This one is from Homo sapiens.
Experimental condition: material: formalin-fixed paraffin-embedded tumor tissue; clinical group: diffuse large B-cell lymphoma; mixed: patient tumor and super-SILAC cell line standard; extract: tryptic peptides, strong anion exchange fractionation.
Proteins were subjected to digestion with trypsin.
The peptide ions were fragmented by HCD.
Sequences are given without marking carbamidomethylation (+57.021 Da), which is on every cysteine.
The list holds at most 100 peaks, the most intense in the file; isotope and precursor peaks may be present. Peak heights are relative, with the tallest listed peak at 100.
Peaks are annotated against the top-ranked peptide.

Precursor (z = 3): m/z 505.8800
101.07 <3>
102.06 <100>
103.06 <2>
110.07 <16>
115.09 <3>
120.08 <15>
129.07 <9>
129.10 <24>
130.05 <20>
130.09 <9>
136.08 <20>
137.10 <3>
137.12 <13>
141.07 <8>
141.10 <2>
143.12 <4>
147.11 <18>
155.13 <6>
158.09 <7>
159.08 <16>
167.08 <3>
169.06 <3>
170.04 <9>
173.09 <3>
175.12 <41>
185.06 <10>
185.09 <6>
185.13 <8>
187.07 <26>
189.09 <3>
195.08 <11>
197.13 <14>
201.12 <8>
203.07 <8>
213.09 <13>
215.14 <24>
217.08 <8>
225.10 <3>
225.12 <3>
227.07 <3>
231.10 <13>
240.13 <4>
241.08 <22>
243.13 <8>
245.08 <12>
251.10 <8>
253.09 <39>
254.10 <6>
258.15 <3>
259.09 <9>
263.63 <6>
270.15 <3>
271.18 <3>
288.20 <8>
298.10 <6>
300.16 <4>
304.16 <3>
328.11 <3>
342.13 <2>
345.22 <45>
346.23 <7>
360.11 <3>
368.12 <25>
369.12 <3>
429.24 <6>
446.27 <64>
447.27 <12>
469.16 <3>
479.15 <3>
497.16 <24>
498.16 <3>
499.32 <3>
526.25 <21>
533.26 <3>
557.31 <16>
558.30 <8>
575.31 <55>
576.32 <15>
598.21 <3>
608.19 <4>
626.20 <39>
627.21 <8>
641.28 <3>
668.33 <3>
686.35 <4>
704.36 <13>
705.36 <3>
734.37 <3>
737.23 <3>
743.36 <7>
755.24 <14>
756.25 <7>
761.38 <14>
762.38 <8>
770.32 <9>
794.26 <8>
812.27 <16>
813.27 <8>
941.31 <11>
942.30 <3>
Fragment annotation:
175.12,y1
288.20,y2
345.22,y3
446.27,y4
575.31,y5
704.36,y6
761.38,y7
253.09,b2
368.12,b3
497.16,b4
626.20,b5
755.24,b6
812.27,b7
941.31,b8
158.09,y1-NH3
271.18,y2-NH3
429.24,y4-NH3
557.31,y5-H2O
686.35,y6-H2O
743.36,y7-H2O
479.15,b4-H2O
608.19,b5-H2O
737.23,b6-H2O
794.26,b7-H2O
225.10,a2
469.16,a4
598.21,a5
141.07,internal TG-H2O
159.08,internal TG
169.06,internal EG-H2O
187.07,internal EG
213.09,internal ET-H2O
217.08,internal N[+0.9840]E-CO
227.07,internal N[+0.9840]E-H2O
231.10,internal ET
241.08,internal EE-H2O
245.08,internal N[+0.9840]E
259.09,internal EE
102.06,imm(E)
110.07,imm(H)
103.06,imm(E) M+1
254.10,b2 M+1
346.23,y3 M+1
369.12,b3 M+1
447.27,y4 M+1
498.16,b4 M+1
576.32,y5 M+1
627.21,b5 M+1
705.36,y6 M+1
756.25,b6 M+1
813.27,b7 M+1
Best hit: DHN[+0.9840]EEEGEETGLR
Estimated confidence: confident
Theoretical neutral mass: 1514.6121 Da; Cleavages seen: 11 of 12; Measured neutral mass: 1514.618 Da; Stretches of unproven order: D1-H2